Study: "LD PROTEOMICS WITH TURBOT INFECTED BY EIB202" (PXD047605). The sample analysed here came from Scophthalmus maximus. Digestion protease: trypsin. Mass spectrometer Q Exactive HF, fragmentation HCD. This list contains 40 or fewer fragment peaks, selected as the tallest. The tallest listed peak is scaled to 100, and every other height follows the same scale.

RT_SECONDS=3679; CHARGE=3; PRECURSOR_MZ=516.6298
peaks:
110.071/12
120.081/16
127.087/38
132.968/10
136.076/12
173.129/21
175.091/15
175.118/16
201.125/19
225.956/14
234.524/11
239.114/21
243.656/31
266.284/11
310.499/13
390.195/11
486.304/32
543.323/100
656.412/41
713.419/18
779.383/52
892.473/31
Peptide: THPSWLGLLGPTLR
Match confidence: 0.90
Modifications: none
Formula: C72H114N20O18
Error: +3.6 ppm
Share of listed intensity explained: 64%
Bond coverage: 6 of 13
Measured neutral mass: 1546.868 Da
Order taken from the database: T1-H2, P3-G7, P11-L13
Annotated peaks: 110.07 [Imm-H] | 175.12 [y1] | 239.11 [b2] | 243.66 [y4++] | 390.20 [b7++] | 486.30 [y4] | 543.32 [y5] | 656.41 [y6] | 779.38 [b7] | 892.47 [b8]